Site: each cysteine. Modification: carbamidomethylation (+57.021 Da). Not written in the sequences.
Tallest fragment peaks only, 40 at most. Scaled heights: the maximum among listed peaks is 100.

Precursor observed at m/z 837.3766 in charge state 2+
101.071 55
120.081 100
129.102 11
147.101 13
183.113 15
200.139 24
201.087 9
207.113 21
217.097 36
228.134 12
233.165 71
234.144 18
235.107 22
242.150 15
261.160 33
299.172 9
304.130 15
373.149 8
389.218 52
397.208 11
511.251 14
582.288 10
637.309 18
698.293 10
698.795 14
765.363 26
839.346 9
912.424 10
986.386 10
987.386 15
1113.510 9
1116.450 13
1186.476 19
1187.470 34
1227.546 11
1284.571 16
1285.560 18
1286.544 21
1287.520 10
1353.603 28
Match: FIQVAECDEANYSK
Confidence in the match: confident, 99%
Modifications: only the fixed ones; Monoisotopic mass: 1672.7403 Da; Mass error: -1.0 ppm; Intensity explained: 58%; Bond coverage: 8 of 13; Source protein: Uncharacterized protein (CHLRE_02g091900v5, A0A2K3E1D8); Organism: Chlamydomonas reinhardtii
Explained peaks: [(101.07, "Imm-Q"), (120.08, "Imm-F"), (129.10, "y1-H2O"), (200.14, "internal QV-CO"), (201.09, "internal AE"), (228.13, "internal QV"), (233.17, "a2"), (234.14, "y2"), (242.15, "internal IQ"), (261.16, "b2"), (299.17, "internal QVA"), (389.22, "b3"), (397.21, "y3"), (511.25, "y4"), (582.29, "y5"), (698.29, "y12-H2O++"), (698.80, "y12-H2O++ M+1"), (986.39, "y8"), (1186.48, "y10")]

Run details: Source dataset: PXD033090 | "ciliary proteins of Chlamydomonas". Sample species: Chlamydomonas reinhardtii. Experimental condition: strain: 21gr (CC-1690, mt+); genotype: wild type; material: cilia. enzyme=trypsin. The spectra come from Q Exactive HF, and fragmentation was by HCD.